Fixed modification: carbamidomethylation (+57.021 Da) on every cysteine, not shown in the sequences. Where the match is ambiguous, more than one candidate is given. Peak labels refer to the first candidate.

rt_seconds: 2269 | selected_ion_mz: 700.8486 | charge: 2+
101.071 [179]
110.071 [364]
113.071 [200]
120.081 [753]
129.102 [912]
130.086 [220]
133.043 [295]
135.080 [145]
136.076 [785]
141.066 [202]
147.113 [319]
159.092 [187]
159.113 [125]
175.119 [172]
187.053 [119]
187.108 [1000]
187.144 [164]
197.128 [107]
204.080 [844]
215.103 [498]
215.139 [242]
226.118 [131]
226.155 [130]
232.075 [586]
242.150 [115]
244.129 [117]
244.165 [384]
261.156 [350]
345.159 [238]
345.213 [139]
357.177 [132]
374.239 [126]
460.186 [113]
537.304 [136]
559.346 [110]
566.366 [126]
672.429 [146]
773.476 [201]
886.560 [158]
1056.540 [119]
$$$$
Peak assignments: 147.113 y1+ +K, 261.156 y2+ +N, 374.239 y3+ +I, 537.304 y4+ +Y, 1056.540 y8+, 232.075 b2+ +CA, 345.159 b3+ +L, 460.186 b4+ +D, 129.102 y1-H2O+, 130.086 y1-NH3+, 244.129 y2-NH3+, 133.043 a1+, 204.080 a2+, 357.177 internal DLQ, 101.071 imm. Q, 136.076 imm. Y
Proposed peptides:
- CALDLQYYINK [0.99]
Modified residues: only the fixed ones
Precursor error: +1.5 ppm
Matched intensity: 48%
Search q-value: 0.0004
From protein: Mediator of RNA polymerase II transcription subunit 14 (PF3D7_0709300, Q8IBZ6)
Protein's organism: Plasmodium falciparum

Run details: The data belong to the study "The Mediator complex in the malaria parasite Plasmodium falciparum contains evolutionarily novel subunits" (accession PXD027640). Organism(s): Plasmodium falciparum 3D7. Cleavage enzyme: trypsin. The mass spectrometer was Q Exactive.